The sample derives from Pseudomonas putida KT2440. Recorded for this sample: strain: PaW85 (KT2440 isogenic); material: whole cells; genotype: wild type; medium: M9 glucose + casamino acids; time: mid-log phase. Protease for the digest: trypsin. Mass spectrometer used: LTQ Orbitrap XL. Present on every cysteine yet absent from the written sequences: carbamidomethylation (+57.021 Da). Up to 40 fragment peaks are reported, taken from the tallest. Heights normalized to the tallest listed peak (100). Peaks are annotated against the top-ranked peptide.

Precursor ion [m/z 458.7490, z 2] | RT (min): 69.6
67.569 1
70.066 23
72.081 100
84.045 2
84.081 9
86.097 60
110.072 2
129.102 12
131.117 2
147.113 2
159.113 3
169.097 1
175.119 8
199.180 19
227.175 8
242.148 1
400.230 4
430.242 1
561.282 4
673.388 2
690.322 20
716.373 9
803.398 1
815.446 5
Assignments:
y1: 175.119
y4: 430.242
y5: 561.282
y6: 690.322
y7: 803.398
b2: 227.175
a2: 199.180
PA internal: 169.097
imm(P): 70.066
imm(E-H2O): 84.045
imm(L/I): 86.097
Sequences that fit:
1) IIEMSPAR [confident]
Chemical formula: C39H69N11O12S; Monoisotopic mass: 915.4848 Da; Error: -1.5 ppm; Cleavages seen: 5 of 7; Measured neutral mass: 915.483 Da